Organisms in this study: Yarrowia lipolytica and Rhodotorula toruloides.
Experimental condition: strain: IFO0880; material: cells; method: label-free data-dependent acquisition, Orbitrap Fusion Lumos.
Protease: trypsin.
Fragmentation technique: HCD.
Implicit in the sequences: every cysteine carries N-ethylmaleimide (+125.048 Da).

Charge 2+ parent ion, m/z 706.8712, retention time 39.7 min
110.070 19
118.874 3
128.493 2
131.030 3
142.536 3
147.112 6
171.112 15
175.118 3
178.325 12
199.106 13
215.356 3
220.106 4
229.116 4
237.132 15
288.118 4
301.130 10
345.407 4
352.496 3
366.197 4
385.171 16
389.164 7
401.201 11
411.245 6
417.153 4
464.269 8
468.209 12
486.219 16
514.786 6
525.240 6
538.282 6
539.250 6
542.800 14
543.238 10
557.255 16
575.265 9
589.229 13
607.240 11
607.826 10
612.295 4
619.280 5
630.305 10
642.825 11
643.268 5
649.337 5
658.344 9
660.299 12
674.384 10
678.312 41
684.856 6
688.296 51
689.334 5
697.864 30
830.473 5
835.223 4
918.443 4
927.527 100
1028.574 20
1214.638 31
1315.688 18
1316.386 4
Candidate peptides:
1. PTGETPGVEELRK (0.99)
Modifications: none
Precursor error: -2.0 ppm
Share of listed intensity explained: 49%
Bond coverage: 7 of 12
From protein: 1-phosphatidylinositol 4-kinase (FGENESH: predicted gene_7.54, A0A0K3CFU3)
Protein positions: 1332-1344
Protein's organism: Rhodotorula toruloides
Fragment annotation:
| m/z | ion |
|---|---|
| 147.112 | y1 |
| 171.112 | a2 |
| 199.106 | b2 |
| 229.116 | VE internal |
| 288.118 | TGE internal |
| 385.171 | b4 |
| 389.164 | TGET internal |
| 464.269 | y8++ |
| 468.209 | b5-H2O |
| 486.219 | b5 |
| 514.786 | y9++ |
| 607.826 | y11++ |
| 649.337 | y12-H2O++ |
| 658.344 | y12++ |
| 674.384 | y5 |
| 697.864 | prec-H2O++ |
| 830.473 | y7 |
| 927.527 | y8 |
| 1028.574 | y9 |
| 1214.638 | y11 |
| 1315.688 | y12 |